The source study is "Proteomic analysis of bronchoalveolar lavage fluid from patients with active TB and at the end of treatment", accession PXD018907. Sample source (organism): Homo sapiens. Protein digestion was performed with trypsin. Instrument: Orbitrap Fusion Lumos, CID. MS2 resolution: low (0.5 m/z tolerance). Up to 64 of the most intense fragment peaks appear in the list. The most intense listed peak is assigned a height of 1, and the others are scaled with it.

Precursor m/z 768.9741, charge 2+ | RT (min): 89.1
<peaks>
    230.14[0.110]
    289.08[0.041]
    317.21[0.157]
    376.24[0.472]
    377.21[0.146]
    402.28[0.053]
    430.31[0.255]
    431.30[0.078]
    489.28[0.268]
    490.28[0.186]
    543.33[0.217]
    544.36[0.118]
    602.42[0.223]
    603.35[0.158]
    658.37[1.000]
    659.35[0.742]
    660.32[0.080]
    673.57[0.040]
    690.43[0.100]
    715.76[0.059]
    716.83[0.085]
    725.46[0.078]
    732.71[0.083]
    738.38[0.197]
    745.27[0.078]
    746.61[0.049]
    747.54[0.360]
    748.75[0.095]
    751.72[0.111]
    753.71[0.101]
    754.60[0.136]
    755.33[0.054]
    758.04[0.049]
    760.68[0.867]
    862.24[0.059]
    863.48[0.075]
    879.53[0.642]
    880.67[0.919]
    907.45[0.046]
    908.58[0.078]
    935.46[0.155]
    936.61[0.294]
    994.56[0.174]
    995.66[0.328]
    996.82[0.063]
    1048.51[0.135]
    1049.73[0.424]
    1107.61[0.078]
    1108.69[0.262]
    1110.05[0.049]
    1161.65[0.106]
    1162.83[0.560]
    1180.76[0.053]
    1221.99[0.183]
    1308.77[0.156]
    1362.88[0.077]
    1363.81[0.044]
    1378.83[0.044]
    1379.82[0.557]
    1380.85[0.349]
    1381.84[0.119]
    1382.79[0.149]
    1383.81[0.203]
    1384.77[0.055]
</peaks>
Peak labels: y1 +K(+229.16) (376.24); y2 +I (489.28); y3 +L (602.42); y5 +NY (879.53); y6 +D (994.56); y7 +L (1107.61); b1 +(+229.16)-S (317.21); b2 +L (430.31); b3 +L (543.33); b4 +D (658.37); b6 +NY (935.46); b7 +L (1048.51); b8 +I (1161.65); b5-NH3 (755.33); a1 (289.08); a2 (402.28); a6 (907.45); y1 13C (377.21); b2 13C (431.30)
Ranking:
1. (+229.16)-SLLDNYLIK(+229.16) | 0.99
Theoretical neutral mass: 1535.9329 Da | Precursor error: +0.5 ppm | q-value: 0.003 | From protein: 14-3-3 protein gamma (YWHAG, P61981) | Order taken from the database: N5-Y6